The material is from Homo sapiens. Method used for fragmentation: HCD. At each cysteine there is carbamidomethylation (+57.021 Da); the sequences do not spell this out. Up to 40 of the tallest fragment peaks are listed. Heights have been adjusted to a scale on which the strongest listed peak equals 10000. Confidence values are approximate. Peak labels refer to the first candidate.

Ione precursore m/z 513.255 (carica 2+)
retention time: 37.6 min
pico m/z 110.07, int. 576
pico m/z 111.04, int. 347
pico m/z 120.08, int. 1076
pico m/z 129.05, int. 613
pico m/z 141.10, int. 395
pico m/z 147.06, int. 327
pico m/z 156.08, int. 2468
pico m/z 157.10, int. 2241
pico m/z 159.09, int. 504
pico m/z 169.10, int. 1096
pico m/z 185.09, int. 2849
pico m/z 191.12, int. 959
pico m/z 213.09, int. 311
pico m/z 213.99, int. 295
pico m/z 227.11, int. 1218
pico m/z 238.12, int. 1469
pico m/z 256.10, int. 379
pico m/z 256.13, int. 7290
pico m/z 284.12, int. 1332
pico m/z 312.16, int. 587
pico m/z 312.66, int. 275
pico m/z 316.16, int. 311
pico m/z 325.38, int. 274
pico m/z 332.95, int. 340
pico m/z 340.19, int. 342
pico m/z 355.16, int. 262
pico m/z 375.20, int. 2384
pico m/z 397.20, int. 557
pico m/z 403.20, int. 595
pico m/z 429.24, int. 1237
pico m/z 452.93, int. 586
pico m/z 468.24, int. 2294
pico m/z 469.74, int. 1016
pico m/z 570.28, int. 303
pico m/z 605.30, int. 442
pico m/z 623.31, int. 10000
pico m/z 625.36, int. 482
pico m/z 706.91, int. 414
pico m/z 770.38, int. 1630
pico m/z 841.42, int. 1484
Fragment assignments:
110.07: imm(H)
120.08: imm(F)
141.10: internal PA-CO
156.08: y1
157.10: a2
169.10: internal PA
185.09: b2
227.11: y2
238.12: b3-H2O
256.13: b3
284.12: internal PGE
312.16: y6++
316.16: internal PAF
340.19: y3
375.20: a4
397.20: internal PGEL
403.20: b4
468.24: internal PGELA
469.74: y9++
605.30: y6-H2O
623.31: y6
770.38: y7
841.42: y8
Best hit: SPAFPGELAH, probability 99%
Modifications: none
Intensity explained: 85%
Protein match: Protein FAM181A (FAM181A, Q8N9Y4)
Position in protein: 307-316
Organism: Homo sapiens
Precursor neutral mass: 1024.495 Da
Order not shown by the fragments: P5-E7